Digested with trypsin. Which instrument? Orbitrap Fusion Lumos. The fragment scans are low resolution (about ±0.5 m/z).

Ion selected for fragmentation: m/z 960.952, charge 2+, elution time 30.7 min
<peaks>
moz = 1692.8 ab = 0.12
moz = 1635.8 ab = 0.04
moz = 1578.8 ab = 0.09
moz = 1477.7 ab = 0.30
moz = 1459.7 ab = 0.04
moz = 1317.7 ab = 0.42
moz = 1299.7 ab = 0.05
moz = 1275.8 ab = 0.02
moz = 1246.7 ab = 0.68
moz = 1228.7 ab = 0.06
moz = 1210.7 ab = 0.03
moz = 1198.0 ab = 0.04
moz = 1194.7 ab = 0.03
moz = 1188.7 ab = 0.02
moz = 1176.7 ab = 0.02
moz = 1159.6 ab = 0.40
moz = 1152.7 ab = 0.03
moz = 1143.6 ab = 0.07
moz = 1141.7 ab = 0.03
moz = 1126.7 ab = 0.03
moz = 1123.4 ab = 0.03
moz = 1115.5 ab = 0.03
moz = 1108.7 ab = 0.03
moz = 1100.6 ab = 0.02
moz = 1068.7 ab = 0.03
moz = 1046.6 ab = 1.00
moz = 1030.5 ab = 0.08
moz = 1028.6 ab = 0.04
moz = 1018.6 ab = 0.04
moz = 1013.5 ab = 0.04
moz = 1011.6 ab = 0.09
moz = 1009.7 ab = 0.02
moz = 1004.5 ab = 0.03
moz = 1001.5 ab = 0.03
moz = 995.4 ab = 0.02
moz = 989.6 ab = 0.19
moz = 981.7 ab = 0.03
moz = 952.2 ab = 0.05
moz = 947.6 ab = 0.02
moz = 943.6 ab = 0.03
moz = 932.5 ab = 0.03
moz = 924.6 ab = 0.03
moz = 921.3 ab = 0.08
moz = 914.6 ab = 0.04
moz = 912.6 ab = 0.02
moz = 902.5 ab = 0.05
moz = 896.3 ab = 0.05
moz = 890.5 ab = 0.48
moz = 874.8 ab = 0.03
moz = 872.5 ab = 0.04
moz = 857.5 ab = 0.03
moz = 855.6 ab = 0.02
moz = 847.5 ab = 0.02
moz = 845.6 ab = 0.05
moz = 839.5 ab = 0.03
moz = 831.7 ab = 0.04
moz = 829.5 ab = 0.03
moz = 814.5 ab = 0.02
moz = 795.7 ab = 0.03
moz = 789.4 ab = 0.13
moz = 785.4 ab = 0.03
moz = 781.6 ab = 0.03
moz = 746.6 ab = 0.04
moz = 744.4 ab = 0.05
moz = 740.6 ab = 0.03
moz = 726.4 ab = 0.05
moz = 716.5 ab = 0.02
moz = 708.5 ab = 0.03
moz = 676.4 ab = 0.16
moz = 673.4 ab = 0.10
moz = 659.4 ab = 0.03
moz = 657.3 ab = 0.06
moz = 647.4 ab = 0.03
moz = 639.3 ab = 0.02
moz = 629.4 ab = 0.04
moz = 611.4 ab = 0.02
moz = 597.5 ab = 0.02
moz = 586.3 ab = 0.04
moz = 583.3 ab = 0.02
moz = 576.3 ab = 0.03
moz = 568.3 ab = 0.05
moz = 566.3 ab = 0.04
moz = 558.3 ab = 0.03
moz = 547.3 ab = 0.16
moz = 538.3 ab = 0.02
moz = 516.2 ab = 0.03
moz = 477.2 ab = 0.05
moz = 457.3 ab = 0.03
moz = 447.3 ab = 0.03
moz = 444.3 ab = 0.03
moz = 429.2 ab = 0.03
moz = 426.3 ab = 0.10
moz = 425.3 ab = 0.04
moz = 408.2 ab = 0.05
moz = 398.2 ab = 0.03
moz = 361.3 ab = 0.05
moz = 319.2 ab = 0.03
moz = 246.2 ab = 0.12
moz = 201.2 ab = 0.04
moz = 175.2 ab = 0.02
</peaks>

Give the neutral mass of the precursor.
In daltons, 1919.889, from (m/z − 1.00728) × 2.

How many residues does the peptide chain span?
Length: 19 residues.

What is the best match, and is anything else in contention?
EVGGTC[+57.0215]ASLGVTIEGEDAR (confidence 99%)

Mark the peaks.
y1+ 175.2; a2+ 201.2; y2+ 246.2; y3+ 361.3; b5-H2O+ 426.3; b5+ 444.3; y5+ 547.3; a6+ 576.3; b6-H2O+ 586.3; a7+ 647.4; b7-H2O+ 657.3; y6+ 676.4; b8-H2O+ 744.4; y7+ 789.4; b9-H2O+ 857.5; y8-H2O+ 872.5; y8+ 890.5; b10+ 932.5; y9+ 989.6; b11-H2O+ 1013.5; y10-H2O+ 1028.6; y10+ 1046.6; y11-H2O+ 1141.7; y11+ 1159.6; y12+ 1246.7; y13-H2O+ 1299.7; y13+ 1317.7; y14-H2O+ 1459.7; y14+ 1477.7; y15+ 1578.8; y16+ 1635.8; y17+ 1692.8

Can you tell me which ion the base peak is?
m/z 1046.6 represents y10+, namely the last 10 residues (GVTIEGEDAR), charge 1+.

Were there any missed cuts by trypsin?
None.

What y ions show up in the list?
y1, y2, y3, y5, y6, y7, y8, y9, y10, y11, y12, y13, y14, y15, y16 and y17.